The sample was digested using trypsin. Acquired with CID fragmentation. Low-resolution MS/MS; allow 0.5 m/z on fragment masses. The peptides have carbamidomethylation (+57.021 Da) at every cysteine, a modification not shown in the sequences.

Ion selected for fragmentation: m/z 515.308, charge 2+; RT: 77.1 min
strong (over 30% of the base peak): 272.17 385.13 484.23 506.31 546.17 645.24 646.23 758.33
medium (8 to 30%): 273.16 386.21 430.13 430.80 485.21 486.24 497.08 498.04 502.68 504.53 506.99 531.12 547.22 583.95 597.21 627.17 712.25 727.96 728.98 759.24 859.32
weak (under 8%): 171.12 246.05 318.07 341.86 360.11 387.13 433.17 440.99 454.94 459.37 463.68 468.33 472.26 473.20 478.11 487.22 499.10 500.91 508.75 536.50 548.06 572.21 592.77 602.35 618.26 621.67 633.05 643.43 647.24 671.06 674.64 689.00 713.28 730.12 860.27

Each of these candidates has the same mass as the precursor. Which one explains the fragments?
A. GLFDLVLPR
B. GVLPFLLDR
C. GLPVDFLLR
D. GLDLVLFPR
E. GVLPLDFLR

A: GLFDLVLPR. How many b and y ions does each candidate match? 14 for A, 2 for B, 5 for C, 7 for D and 1 for E.

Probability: 99%
Fragment matches:
mz,ion
171.12,b2
272.17,y2
318.07,b3
385.13,y3
386.21,y3 isotope
430.13,y7^2+
433.17,b4
484.23,y4
485.21,y4 isotope
506.31,precursor-H2O^2+
546.17,b5
547.22,b5 isotope
597.21,y5
627.17,b6-H2O
645.24,b6
646.23,b6 isotope
712.25,y6
713.28,y6 isotope
758.33,b7
759.24,b7 isotope
859.32,y7
860.27,y7 isotope